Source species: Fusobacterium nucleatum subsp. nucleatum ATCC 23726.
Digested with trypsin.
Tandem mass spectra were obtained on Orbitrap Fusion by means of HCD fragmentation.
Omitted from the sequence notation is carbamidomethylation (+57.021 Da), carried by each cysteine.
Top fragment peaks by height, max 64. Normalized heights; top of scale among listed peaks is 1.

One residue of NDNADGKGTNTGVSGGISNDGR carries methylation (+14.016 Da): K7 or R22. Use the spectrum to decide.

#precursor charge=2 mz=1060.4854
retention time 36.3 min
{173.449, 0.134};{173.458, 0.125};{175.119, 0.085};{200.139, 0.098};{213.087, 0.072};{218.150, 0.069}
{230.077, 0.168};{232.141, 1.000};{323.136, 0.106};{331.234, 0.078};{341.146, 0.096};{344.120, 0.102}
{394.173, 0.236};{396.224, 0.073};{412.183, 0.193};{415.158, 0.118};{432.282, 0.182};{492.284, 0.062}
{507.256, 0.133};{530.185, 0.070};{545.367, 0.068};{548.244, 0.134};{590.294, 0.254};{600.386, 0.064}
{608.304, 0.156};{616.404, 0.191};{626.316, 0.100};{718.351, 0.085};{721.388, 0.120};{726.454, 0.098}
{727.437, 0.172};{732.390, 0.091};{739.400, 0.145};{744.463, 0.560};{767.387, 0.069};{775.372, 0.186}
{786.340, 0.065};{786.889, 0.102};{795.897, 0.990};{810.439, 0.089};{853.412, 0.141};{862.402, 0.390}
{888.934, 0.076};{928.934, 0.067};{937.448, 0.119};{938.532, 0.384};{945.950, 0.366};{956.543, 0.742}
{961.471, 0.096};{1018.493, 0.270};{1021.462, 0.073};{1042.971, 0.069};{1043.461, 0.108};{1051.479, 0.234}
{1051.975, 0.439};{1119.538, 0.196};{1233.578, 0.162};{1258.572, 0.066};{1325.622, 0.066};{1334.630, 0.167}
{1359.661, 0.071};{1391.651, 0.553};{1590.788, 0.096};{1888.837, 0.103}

A fit to y2 at 232.141, y9 at 862.402 and y15 at 1391.651 is obtained with K7 and not with R22. The modification is on K7: NDNADGK[+14.0157]GTNTGVSGGISNDGR.

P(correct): 90%
Matched peaks:
y2: 232.141
y17²⁺: 795.897
y15: 1391.651
p-NH3²⁺: 1051.975
y9: 862.402
y20²⁺: 945.950
y11: 1018.493
p-H2O²⁺: 1051.479
y12: 1119.538
y8: 775.372
b2: 230.077
y14: 1334.630
y13: 1233.578
y18²⁺: 853.412
y5: 548.244
b4: 415.158
b20: 1888.837
b3: 344.120
y17-H2O²⁺: 786.889
internal GK[+14.0157]: 200.139
y17: 1590.788
y10: 961.471
y7: 718.351
y1: 175.119
y19²⁺: 888.934
b5: 530.185
y16²⁺: 767.387
b13: 1258.572
b8: 786.340